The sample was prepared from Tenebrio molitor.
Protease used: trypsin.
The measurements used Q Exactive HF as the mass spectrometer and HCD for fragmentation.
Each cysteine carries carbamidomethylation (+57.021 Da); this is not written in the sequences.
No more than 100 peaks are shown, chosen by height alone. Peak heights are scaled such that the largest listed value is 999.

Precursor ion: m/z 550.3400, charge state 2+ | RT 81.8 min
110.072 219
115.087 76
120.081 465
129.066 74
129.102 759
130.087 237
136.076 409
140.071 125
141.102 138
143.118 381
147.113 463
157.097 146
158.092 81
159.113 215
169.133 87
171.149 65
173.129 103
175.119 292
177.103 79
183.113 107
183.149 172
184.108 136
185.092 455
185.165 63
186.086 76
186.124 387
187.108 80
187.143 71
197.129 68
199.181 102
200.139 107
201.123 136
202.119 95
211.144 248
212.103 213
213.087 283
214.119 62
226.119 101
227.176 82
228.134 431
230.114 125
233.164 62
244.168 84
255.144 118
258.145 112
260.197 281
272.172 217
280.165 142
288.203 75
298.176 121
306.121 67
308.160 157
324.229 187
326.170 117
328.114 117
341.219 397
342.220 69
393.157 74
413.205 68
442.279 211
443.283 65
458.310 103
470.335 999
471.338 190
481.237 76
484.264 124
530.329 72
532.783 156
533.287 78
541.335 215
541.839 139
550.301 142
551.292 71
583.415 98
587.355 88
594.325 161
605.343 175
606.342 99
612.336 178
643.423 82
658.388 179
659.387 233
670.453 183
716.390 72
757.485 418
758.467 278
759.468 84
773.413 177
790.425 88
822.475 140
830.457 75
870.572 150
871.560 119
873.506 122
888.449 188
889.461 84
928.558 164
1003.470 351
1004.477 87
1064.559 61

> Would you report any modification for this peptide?
No modification to report.

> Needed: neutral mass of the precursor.
First m/z − 1.00728, then × 2: 1098.665 Da.

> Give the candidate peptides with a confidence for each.
QTLSSIPLLK
Confidence: 99%

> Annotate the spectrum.
470.335: y4; 129.102: y1-H2O; 147.113: y1; 757.485: y7; 213.087: b2-NH3; 260.197: y2; 130.087: y1-NH3; 541.335: p-H2O 2+; 212.103: b2-H2O; 471.338: y4 isotope; 324.229: int(IPL); 670.453: y6; 612.336: b6-H2O; 870.572: y8; 280.165: int(SIP-H2O); 822.475: b8-H2O; 541.839: p-H2O 2+ isotope; 230.114: b2; 298.176: int(SIP); 326.170: b3-NH3; 583.415: y5; 202.119: a2; 413.205: b4-NH3

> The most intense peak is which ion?
m/z 470.335, ion y4, the last 4 residues (PLLK), charge 1+.